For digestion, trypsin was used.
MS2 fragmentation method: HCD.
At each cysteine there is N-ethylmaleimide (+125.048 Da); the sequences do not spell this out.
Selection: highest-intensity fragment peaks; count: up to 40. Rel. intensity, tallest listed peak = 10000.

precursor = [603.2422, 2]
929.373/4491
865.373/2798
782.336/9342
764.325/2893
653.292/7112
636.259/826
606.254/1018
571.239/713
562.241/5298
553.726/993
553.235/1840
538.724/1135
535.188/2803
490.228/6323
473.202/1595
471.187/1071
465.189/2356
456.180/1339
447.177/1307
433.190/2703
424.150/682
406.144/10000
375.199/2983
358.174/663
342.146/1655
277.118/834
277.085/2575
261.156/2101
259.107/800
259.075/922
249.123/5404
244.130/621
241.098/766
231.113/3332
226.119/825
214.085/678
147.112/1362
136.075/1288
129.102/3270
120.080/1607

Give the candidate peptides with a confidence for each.
#1 EFM(ox)EYDNNK (prob. 0.99)

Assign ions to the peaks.
120.080 is immonium F; 129.102 is y(1)-H2O; 136.075 is immonium Y; 147.112 is y(1); 244.130 is y(2)-NH3; 249.123 is a(2); 259.075 is M(ox)E-H2O internal; 259.107 is b(2)-H2O; 261.156 is y(2); 277.085 is M(ox)E internal; 277.118 is b(2); 358.174 is y(3)-NH3; 375.199 is y(3); 406.144 is b(3)-H2O; 424.150 is b(3); 433.190 is y(7)-CH4SO++; 456.180 is y(7)-H2O++; 465.189 is y(7)++; 473.202 is y(4)-NH3; 490.228 is y(4); 535.188 is b(4)-H2O; 538.724 is y(8)++; 636.259 is y(5)-NH3; 653.292 is y(5); 764.325 is y(6)-H2O; 782.336 is y(6); 865.373 is y(7)-CH4SO; 929.373 is y(7)